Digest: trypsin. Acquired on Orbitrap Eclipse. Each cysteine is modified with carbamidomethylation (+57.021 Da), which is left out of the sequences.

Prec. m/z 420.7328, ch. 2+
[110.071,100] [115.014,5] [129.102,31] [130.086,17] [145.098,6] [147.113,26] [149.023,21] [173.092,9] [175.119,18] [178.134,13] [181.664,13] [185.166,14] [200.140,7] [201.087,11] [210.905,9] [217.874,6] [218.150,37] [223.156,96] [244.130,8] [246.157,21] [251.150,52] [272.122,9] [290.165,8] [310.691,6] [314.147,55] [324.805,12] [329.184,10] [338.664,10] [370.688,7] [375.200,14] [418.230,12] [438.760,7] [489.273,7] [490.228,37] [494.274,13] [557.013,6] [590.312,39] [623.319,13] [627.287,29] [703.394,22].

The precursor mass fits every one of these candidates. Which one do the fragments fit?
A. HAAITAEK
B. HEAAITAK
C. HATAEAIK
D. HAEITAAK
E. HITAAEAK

E
Looking at matched b and y ions, we get 3 for A, 4 for B, 2 for C, 4 for D and 9 for E.

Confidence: almost certain, 99%
Labelled peaks: imm H at 110.071, y1-H2O+ at 129.102, y1-NH3+ at 130.086, int. TA-CO at 145.098, y1+ at 147.113, int. TA at 173.092, y2-H2O+ at 200.140, int. AE at 201.087, y2+ at 218.150, a2+ at 223.156, int. TAA at 244.130, b2+ at 251.150, int. AAE at 272.122, y3-H2O+ at 329.184, y4+ at 418.230, y5+ at 489.273, b5+ at 494.274, y6+ at 590.312, b6+ at 623.319, y7+ at 703.394